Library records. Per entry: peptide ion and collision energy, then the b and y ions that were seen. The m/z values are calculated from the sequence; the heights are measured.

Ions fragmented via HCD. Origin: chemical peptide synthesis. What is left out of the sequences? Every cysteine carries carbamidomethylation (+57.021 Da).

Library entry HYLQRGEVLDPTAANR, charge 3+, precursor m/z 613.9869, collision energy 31
(175.119,6) = y1
(301.130,31) = b2
(315.172,14) = y6++
(431.236,6) = y4
(442.722,14) = b7++
(492.257,22) = b8++
(532.284,8) = y5
(548.799,11) = b9++
(606.312,67) = b10++
(629.337,100) = y6
(698.373,6) = b5
(713.873,8) = y13++
(744.363,14) = y7
(770.416,64) = y14++
(851.947,78) = y15++
(857.448,8) = y8
(884.437,6) = b7
(983.506,6) = b8
(1211.617,6) = b10

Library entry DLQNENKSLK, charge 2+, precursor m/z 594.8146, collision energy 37
(147.113,100) = y1
(229.118,88) = b2
(260.197,29) = y2
(347.229,76) = y3
(357.177,24) = b3
(471.220,6) = b4
(475.324,29) = y4
(480.759,18) = y8++
(589.367,41) = y5
(600.262,12) = b5
(718.409,29) = y6
(832.452,88) = y7
(929.432,12) = b8
(960.511,29) = y8

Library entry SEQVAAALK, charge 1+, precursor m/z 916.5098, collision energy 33
(147.113,13) = y1
(217.082,19) = b2
(260.197,18) = y2
(331.234,40) = y3
(345.140,100) = b3
(402.271,49) = y4
(444.209,41) = b4
(473.308,56) = y5
(515.246,45) = b5
(572.377,22) = y6
(586.283,55) = b6
(657.320,54) = b7
(700.435,12) = y7
(770.404,11) = b8

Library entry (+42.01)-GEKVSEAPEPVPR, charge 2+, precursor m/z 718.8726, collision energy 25
(272.172,13) = y2
(357.177,23) = b3
(456.245,56) = b4
(468.293,24) = y4
(543.277,7) = b5
(604.835,14) = y11++
(672.320,9) = b6
(694.388,69) = y6
(743.357,15) = b7
(765.425,42) = y7
(894.468,18) = y8
(969.452,11) = b9
(981.500,100) = y9
(1080.568,47) = y10

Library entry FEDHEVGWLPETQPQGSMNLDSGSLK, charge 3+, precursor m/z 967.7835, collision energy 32
(147.113,14) = y1
(260.197,7) = y2
(347.229,5) = y3
(404.250,9) = y4
(491.282,29) = y5
(500.712,5) = b8++
(529.204,10) = b4
(557.254,5) = b9++
(606.309,17) = y6
(658.247,29) = b5
(667.324,57) = y13++
(719.393,12) = y7
(757.315,33) = b6
(814.337,20) = b7
(833.436,19) = y8
(894.925,10) = y17++
(964.477,15) = y9
(969.437,3) = b17++
(1000.416,64) = b8
(1044.507,4) = y19++
(1051.509,12) = y10
(1108.530,48) = y11
(1113.500,97) = b9
(1236.589,13) = y12
(1321.577,2) = b24++
(1333.642,100) = y13
(1339.595,6) = b11
(1440.643,3) = b12
(1562.748,4) = y15
(1568.702,5) = b13

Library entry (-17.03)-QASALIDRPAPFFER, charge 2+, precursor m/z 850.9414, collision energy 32
(175.119,33) = y1
(270.108,4) = b3
(304.162,3) = y2
(341.146,32) = b4
(451.230,2) = y3
(454.230,20) = b5
(510.275,100) = y8++
(567.314,4) = b6
(567.788,2) = y9++
(624.330,2) = y10++
(680.872,2) = y11++
(695.351,7) = y5
(716.391,3) = y12++
(759.907,2) = y13++
(766.388,2) = y6
(838.442,11) = b8
(863.441,34) = y7
(1006.532,10) = b10
(1250.653,6) = b12
(1397.721,3) = b13
(1526.764,10) = b14

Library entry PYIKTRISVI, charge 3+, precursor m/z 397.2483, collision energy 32
(132.102,91) = y1
(231.170,7) = y2
(261.123,100) = b2
(374.207,13) = b3
(380.229,39) = b6++
(408.769,8) = y7++
(436.771,13) = b7++
(480.287,80) = b8++
(529.821,13) = b9++
(546.842,4) = y9++
(587.388,9) = y5
(688.435,18) = y6
(759.451,5) = b6
(816.530,19) = y7
(959.567,23) = b8

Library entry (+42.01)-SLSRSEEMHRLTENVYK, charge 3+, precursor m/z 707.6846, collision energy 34
(147.113,37) = y1
(243.134,2) = b2
(310.176,37) = y2
(409.245,3) = y3
(523.287,2) = y4
(550.245,2) = b9++
(580.315,2) = y9++
(628.296,5) = b10++
(645.835,4) = y10++
(652.330,1) = y5
(684.838,2) = b11++
(702.342,21) = b6
(710.356,1) = y11++
(735.362,3) = b12++
(799.883,20) = b13++
(818.393,1) = y13++
(831.384,11) = b7
(856.905,100) = b14++
(906.439,38) = b15++
(962.425,3) = b8
(987.971,16) = b16++
(996.502,2) = y16++
(1099.484,1) = b9

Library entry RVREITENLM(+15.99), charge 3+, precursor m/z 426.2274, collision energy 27
(166.053,33) = y1
(271.164,1) = b4++
(279.137,5) = y2
(378.230,2) = b6++
(442.751,15) = b7++
(499.773,100) = b8++
(556.315,37) = b9++
(998.538,2) = b8

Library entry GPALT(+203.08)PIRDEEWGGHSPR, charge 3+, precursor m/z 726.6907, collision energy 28
(155.081,20) = b2
(175.119,4) = y1
(226.119,29) = b3
(248.635,3) = y4++
(272.172,7) = y2
(339.203,7) = b4
(359.204,4) = y3
(398.696,16) = y7++
(553.284,4) = y5
(610.306,7) = y6
(663.303,4) = y11++
(768.371,100) = y13++
(796.385,17) = y7
(920.435,27) = y14++
(1012.495,16) = y16++
(1054.470,7) = y9

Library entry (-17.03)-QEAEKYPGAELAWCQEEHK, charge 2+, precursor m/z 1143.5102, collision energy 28
(284.172,17) = y2
(312.119,6) = b3
(413.214,2) = y3
(441.162,11) = b4
(542.257,2) = y4
(569.257,17) = b5
(670.315,4) = y5
(732.320,95) = b6
(777.854,7) = y13++
(829.373,4) = b7
(830.346,16) = y6
(859.386,13) = y14++
(886.394,2) = b8
(923.433,14) = y15++
(957.431,7) = b9
(987.954,5) = y16++
(1016.425,16) = y7
(1023.473,7) = y17++
(1070.458,15) = b18++
(1086.474,9) = b10
(1087.463,17) = y8
(1199.558,6) = b11
(1200.547,13) = y9
(1270.595,7) = b12
(1329.589,9) = y10
(1400.626,4) = y11
(1457.648,8) = y12
(1554.701,100) = y13
(1717.764,15) = y14

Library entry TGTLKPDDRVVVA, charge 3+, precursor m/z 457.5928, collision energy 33
(159.076,34) = b2
(189.123,27) = y2
(260.124,25) = b3
(492.759,32) = b9++
(499.785,26) = y9++
(542.293,50) = b10++
(556.327,7) = y10++
(591.828,84) = b11++
(598.356,10) = b6
(635.362,22) = y12++
(641.362,17) = b12++
(658.388,20) = y6
(713.383,15) = b7
(870.468,100) = y8
(998.563,12) = y9

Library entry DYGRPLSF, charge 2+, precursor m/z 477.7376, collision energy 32
(166.086,36) = y1
(253.118,16) = y2
(279.098,4) = b2
(463.255,4) = y4
(492.220,11) = b4
(589.273,2) = b5
(619.356,3) = y5
(676.378,100) = y6
(702.357,13) = b6
(789.389,11) = b7
(839.441,2) = y7

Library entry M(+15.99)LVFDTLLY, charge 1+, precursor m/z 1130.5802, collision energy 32
(261.127,63) = b2
(360.195,100) = b3
(507.264,12) = b4
(622.291,8) = b5
(723.338,16) = b6
(836.422,8) = b7